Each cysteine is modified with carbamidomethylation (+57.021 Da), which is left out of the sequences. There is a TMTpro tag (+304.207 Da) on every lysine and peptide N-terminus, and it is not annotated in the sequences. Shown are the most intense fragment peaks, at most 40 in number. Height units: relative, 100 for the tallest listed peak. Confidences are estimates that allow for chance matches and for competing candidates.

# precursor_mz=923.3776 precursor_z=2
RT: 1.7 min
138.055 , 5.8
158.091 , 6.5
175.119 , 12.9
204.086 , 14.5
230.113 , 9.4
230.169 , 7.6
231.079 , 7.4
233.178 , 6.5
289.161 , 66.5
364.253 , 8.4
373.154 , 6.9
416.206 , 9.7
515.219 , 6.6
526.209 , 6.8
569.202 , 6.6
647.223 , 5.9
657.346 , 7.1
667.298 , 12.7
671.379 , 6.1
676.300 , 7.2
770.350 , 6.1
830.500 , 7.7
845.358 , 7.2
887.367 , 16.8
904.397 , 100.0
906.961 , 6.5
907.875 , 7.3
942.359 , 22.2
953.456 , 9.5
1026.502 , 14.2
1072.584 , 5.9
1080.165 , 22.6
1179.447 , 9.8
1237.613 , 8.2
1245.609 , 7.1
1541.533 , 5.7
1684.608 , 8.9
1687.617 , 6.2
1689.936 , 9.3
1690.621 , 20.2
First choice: SCDCDPMGSQDGGR
Reliability: 0.90
Elemental formula: C63[13C]7H113N21[15N]2O29S3 | Theoretical neutral mass: 1844.7412 Da | Mass error: -0.3 ppm | Intensity explained: 53% | Protein match: Laminin subunit beta-2 (LAMB2, P55268) | Organism: Homo sapiens | Precursor neutral mass: 1844.741 Da | Stretches of unproven order: S1-D3, C4-D5, P6-M7, G8-D11
Assigned peaks: 904.397: y9+; 289.161: y3+; 942.359: b5+; 887.367: y9-NH3+; 175.119: y1+; 667.298: b3+; 1179.447: y11+; 364.253: a1+; 676.300: y7+; 373.154: internal-PMGS; 515.219: y5-NH3+; 158.091: y1-NH3+

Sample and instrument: The specimen is from Homo sapiens. The sample: run type: fraction series; material: spinal cord tissue; extract: high-pH reversed-phase peptide fraction; fraction: 23. enzyme=trypsin. Setup: Orbitrap Astral, HCD.